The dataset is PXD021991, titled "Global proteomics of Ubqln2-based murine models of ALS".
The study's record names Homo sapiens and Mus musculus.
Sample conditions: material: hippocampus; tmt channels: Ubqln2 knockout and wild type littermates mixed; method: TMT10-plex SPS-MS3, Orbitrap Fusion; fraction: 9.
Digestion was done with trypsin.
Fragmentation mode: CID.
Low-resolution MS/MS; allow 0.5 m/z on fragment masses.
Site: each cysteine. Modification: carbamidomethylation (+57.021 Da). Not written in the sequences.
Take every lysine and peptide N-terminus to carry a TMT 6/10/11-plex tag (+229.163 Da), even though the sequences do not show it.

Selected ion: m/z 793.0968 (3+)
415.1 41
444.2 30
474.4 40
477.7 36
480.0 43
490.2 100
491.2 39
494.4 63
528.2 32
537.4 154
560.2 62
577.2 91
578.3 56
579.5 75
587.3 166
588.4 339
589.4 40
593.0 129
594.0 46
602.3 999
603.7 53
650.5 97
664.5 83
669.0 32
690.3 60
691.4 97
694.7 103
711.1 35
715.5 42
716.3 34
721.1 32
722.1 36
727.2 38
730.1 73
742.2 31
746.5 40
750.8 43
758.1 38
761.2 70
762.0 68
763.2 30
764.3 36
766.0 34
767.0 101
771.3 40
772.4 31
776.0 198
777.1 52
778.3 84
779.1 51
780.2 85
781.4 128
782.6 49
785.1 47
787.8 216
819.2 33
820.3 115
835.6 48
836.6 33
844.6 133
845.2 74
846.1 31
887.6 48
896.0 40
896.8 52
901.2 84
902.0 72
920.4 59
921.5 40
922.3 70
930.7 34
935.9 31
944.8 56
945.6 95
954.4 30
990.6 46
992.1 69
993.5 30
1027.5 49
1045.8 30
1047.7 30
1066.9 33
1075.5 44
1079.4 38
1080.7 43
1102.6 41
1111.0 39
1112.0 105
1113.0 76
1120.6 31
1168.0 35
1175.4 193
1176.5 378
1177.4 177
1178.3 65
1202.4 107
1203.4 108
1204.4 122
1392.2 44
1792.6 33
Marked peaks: 490.2 (y4); 577.2 (y5 +S); 690.3 (y6 +L); 920.4 (y8 +TE); 1175.4 (y11 +PSA); 588.4 (y11(2+)); 896.0 (y18(2+)); 587.3 (b1 +K); 537.4 (b7(2+)); 602.3 (b8(2+) +E); 650.5 (b9(2+) +P); 780.2 (b12(2+) +SAT); 844.6 (b13(2+) +E); 901.2 (b14(2+) +L); 560.2 (y5-NH3); 491.2 (y4 iso1); 921.5 (y8 iso1)
Peptide matches:
1. KPGSSASEPSATELSPAFR (0.99)
Elemental formula: C98[13C]8H171N25[15N]2O34 | Precursor error: -0.2 ppm | Intensity explained: 34% | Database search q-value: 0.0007 | Source protein: Proline rich 36 (Prr36, E9PV26) | Residues: 244-262 | Taxon: Mus musculus | Neutral mass: 2376.269 Da